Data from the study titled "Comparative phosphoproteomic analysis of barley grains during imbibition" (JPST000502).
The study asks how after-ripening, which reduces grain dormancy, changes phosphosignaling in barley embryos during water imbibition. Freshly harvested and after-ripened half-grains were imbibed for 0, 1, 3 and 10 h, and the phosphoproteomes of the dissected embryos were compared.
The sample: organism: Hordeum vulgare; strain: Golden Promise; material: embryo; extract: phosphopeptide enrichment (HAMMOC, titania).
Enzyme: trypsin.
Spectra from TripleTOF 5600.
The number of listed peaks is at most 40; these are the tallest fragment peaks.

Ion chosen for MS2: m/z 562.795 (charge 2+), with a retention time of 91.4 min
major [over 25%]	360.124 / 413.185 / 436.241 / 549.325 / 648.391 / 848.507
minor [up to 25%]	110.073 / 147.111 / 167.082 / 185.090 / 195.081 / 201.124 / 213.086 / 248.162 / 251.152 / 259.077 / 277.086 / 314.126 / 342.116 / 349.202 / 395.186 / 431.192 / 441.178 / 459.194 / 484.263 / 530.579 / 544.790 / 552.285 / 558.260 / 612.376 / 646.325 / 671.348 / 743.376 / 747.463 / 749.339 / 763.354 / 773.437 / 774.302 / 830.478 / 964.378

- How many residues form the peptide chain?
  Number of residues: 10.

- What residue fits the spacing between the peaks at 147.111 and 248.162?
  A gap of 101.051 fits threonine (T), residue mass 101.048.

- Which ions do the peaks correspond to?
  147.111 y1 | 248.162 y2 | 349.202 y3 | 436.241 y4 | 549.325 y5 | 648.391 y6 | 747.463 y7 | 848.507 y8 | 277.086 b2 | 213.086 b2-CH4SO | 259.077 b2-H2O | 360.124 b3-H2O | 459.194 b4-H2O | 558.260 b5-H2O | 671.348 b6-H2O | 201.124 internal TV

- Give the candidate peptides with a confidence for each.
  {"EM[+15.9949]TVVLSTTK": "near certain, 99%"}

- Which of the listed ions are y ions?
  y1, y2, y3, y4, y5, y6, y7 and y8.

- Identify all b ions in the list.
  b2.